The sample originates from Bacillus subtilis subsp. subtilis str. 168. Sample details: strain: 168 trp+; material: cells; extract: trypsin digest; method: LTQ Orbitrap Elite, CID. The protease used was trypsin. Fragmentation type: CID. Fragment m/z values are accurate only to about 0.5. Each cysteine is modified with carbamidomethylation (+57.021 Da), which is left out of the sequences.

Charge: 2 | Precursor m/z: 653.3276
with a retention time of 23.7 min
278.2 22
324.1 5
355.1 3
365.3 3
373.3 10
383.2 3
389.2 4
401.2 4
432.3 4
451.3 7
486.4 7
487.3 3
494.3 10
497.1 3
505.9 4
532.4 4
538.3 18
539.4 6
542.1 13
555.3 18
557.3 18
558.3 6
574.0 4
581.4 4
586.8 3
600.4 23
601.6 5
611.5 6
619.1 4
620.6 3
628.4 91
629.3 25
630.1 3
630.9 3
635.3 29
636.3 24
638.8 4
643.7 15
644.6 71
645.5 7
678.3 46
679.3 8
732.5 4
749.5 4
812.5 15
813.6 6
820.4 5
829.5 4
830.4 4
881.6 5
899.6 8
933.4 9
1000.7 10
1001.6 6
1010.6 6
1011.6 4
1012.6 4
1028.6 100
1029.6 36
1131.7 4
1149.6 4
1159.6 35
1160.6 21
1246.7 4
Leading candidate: RSEIAAPSSEMK (99%)
Modified residues: none
Precursor error: +0.9 ppm
Intensity explained: 70%
Bonds covered: 10 of 11
Order not fixed by the main ion series: S2-E3
Peak assignments:
- y2, 278.2
- y4, 494.3
- y5, 581.4
- y6, 678.3
- y7, 749.5
- y8, 820.4
- y9, 933.4
- y11, 1149.6
- b3, 373.3
- b4, 486.4
- b5, 557.3
- b6, 628.4
- b8, 812.5
- b9, 899.6
- b10, 1028.6
- b11, 1159.6
- y3-H2O, 389.2
- b3-H2O, 355.1
- b9-H2O, 881.6
- b10-H2O, 1010.6
- a6, 600.4
- parent-H2O++, 644.6
- b5 isotope, 558.3
- b6 isotope, 629.3
- y6 isotope, 679.3
- b8 isotope, 813.6
- b10 isotope, 1029.6
- b11 isotope, 1160.6